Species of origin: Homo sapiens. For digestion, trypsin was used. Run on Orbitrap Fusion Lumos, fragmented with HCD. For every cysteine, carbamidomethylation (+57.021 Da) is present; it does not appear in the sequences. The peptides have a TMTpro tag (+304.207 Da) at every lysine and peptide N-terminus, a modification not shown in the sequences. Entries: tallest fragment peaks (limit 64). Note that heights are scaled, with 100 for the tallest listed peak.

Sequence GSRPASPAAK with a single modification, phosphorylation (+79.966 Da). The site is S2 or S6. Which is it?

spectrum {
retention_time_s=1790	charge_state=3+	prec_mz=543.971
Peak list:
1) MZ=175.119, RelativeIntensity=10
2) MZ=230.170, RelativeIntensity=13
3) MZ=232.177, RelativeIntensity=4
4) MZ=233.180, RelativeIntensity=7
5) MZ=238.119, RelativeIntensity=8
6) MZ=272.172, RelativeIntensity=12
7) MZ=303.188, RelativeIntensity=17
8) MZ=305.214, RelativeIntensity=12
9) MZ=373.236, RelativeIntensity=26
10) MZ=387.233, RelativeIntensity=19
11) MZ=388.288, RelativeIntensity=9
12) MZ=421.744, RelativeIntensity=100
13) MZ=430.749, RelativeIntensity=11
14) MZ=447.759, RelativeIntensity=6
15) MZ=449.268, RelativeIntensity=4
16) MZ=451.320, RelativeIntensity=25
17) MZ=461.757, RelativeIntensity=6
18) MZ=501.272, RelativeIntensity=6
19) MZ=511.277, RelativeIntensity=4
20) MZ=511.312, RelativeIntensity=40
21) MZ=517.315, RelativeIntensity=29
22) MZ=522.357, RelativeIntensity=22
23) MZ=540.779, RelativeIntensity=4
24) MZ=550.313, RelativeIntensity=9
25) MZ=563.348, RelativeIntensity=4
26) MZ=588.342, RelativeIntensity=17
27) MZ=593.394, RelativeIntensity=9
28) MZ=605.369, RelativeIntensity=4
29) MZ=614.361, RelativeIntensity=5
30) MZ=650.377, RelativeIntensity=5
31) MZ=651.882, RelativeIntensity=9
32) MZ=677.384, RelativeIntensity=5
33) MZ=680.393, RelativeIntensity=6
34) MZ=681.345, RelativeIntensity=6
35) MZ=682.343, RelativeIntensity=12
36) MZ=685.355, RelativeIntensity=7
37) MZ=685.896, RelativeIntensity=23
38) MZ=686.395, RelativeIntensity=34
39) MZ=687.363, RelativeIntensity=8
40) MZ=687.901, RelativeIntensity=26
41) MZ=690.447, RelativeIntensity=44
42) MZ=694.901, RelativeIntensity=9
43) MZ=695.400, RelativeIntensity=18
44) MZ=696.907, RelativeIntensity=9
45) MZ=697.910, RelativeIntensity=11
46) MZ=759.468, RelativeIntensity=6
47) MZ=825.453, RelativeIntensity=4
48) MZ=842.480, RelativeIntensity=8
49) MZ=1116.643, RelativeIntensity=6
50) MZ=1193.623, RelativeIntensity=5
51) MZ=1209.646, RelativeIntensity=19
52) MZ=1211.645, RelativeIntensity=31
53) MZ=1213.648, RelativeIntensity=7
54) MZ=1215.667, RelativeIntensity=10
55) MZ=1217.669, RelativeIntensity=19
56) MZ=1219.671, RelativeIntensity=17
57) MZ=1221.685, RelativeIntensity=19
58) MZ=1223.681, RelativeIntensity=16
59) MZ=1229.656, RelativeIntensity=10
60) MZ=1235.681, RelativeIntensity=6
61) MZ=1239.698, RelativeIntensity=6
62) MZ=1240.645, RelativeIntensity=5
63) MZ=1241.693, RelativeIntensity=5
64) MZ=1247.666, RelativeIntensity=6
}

The modification lies on S6, hence GSRPAS[Phospho]PAAK. The evidence from b3^2+ at 303.188, b5^2+ at 387.233 and b3 at 605.369 fits S6 and not S2.

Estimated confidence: 99%
Fragment annotation:
b6-H3PO4^2+ 421.744
y4 690.447
precursor-H3PO4^3+ 511.312
y1 451.320
y2 522.357
b5^2+ 387.233
b3-NH3 588.342
b3^2+ 303.188
cleaved tag 305.214
y3 593.394
b6-H3PO4 842.480
y5-H3PO4 759.468
b3 605.369
b2 449.268